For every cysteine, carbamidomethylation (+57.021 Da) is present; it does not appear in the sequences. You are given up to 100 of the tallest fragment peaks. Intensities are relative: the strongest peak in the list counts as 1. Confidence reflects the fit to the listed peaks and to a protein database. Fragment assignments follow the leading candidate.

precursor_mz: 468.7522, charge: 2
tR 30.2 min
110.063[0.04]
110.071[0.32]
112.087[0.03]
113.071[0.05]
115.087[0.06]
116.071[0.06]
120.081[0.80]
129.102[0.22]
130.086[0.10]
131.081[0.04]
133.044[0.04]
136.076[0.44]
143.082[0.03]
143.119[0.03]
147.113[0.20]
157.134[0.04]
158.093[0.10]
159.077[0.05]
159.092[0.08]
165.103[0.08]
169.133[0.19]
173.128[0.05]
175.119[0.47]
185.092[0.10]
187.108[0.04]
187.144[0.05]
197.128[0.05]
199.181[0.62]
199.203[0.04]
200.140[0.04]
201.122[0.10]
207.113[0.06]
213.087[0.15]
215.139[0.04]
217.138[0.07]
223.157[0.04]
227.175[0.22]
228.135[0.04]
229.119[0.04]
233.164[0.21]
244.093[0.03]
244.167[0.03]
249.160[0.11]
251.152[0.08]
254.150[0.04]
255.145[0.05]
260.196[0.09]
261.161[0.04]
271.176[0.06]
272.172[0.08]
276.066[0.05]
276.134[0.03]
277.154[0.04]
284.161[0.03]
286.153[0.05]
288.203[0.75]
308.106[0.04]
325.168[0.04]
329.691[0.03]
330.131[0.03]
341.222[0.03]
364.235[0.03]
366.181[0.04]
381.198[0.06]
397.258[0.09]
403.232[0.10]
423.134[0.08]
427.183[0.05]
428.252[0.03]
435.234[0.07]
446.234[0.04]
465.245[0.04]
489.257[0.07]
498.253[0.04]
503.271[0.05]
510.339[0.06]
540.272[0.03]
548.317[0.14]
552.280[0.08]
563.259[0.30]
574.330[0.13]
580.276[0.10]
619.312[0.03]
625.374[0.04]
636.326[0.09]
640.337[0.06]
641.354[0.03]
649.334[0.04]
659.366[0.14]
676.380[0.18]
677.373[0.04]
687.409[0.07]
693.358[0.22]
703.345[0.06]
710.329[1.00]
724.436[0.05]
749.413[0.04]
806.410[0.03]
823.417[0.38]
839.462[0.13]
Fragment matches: 112.087 imm. R-NH3, 120.081 imm. F, 133.044 imm. C(cam), 158.093 y1-NH3, 175.119 y1, 199.181 a2, 201.122 int DL-CO, 227.175 b2, 229.119 int DL, 233.164 int LF-CO, 261.161 int LF, 271.176 y2-NH3, 276.066 int CD, 288.203 y2, 308.106 int FC, 403.232 y3, 423.134 int FCD, 563.259 y4, 710.329 y5, 823.417 y6
Peptide candidates:
1) ILFCDLR: confident, 99%
Mods: only the fixed ones
Calculated mass: 935.4899 Da
Backbone bonds with an ion: 6 of 6
Source protein: RAB6A-GEF complex partner protein 2 (RGP1, Q92546)
Observed mass: 935.490 Da
Order not shown by the fragments: none

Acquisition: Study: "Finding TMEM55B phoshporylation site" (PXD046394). This sample is of Homo sapiens origin. Sample conditions: strain: U2OS; material: cells; genotype: TMEM55B wild type-GFP expression (adenovirus); extract: GFP pull-down, gel band, chymotrypsin digest. Recorded with HCD fragmentation (instrument: Orbitrap Fusion Lumos).